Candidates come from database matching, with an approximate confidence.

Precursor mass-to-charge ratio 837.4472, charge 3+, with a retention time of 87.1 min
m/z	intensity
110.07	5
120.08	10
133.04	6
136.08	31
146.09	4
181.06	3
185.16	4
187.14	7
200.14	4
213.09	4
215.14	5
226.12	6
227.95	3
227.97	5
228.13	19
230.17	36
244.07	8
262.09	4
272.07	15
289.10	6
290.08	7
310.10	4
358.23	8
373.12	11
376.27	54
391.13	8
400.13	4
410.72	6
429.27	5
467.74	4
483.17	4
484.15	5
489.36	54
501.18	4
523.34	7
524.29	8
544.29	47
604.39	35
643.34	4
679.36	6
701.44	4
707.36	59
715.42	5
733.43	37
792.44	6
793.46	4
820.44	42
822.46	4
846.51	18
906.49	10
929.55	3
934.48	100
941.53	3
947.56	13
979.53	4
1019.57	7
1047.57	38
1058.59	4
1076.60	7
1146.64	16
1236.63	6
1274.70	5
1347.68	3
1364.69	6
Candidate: (tmt)-QADYLNLVQC(cam)ETLEDLK(tmt), firm, 99%
Modifications: a TMT 6/10/11-plex tag on the N-terminus, carbamidomethylation on C10 and a TMT 6/10/11-plex tag on K17
Calculated mass: 2509.3140 Da
Error: +2.3 ppm
Intensity explained: 86%
Bonds covered: 16 of 16
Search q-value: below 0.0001
Observed mass: 2509.320 Da
Order not fixed by the main ion series: none
Assignments: 133.04: immonium C(cam) | 136.08: immonium Y | 187.14: int(TL-CO) | 200.14: int(LN-CO) | 215.14: int(TL) | 228.13: int(LN) | 230.17: tag ion | 262.09: int(C(cam)E-CO) | 272.07: int(C(cam)E-H2O) | 289.10: int(QC(cam)) | 290.08: int(C(cam)E) | 358.23: b1 | 373.12: int(C(cam)ET-H2O) | 376.27: y1 | 391.13: int(C(cam)ET) | 429.27: b2 | 489.36: y2 | 544.29: b3 | 604.39: y3 | 679.36: a4 | 707.36: b4 | 715.42: y4-H2O | 733.43: y4 | 792.44: a5 | 820.44: b5 | 846.51: y5 | 906.49: a6 | 929.55: y6-H2O | 934.48: b6 | 947.56: y6 | 1019.57: a7 | 1047.57: b7 | 1058.59: y7-H2O | 1076.60: y7 | 1146.64: b8 | 1236.63: y8 | 1274.70: b9 | 1347.68: y9-NH3 | 1364.69: y9

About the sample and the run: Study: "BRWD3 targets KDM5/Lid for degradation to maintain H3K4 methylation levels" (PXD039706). Sample from Drosophila melanogaster. Recorded for this sample: material: embryos; time: 18-24 h after egg laying; extract: anti-HA immunoprecipitation; mixed conditions: BRWD3-HA IP and Oregon-R control IP, 3 replicates each. Protease for the digest: trypsin. Instrument and fragmentation method: Orbitrap Fusion, HCD.